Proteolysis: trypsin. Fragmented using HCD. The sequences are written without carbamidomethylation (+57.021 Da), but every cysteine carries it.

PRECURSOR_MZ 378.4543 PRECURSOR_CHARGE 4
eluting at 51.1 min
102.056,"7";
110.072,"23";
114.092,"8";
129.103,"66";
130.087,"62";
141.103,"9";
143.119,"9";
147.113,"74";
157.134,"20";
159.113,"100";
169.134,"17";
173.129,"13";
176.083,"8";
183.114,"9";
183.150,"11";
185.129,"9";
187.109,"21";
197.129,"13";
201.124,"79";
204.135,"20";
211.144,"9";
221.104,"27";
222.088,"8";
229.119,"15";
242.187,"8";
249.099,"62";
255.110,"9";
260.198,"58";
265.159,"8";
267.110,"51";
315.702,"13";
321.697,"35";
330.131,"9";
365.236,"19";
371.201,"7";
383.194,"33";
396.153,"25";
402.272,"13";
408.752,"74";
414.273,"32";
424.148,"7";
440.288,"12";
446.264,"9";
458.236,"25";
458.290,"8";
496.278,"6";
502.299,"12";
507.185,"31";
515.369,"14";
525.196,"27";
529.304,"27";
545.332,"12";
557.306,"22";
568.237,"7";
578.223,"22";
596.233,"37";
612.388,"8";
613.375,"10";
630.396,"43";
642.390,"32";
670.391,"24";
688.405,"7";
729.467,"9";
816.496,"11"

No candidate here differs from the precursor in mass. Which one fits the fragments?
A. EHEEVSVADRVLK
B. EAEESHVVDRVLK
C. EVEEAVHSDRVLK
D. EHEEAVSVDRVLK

The answer is EHEEAVSVDRVLK, option D. Matched fragment ions of the b and y series: 8 for A, 8 for B, 6 for C and 14 for D.

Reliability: 99%
Peak labels:
102.056 a1
110.072 H immonium
129.103 y1-H2O
130.087 y1-NH3
147.113 y1
159.113 int VS-CO
187.109 int VS
242.187 y2-H2O
249.099 b2-H2O
260.198 y2
267.110 b2
315.702 y5(2+)
330.131 int EEA
365.236 y6(2+)
396.153 b3
408.752 y7(2+)
458.236 int SVDR
458.290 y8(2+)
507.185 b4-H2O
515.369 y4
525.196 b4
568.237 a5
578.223 b5-H2O
596.233 b5
612.388 y5-H2O
613.375 y5-NH3
630.396 y5
729.467 y6
816.496 y7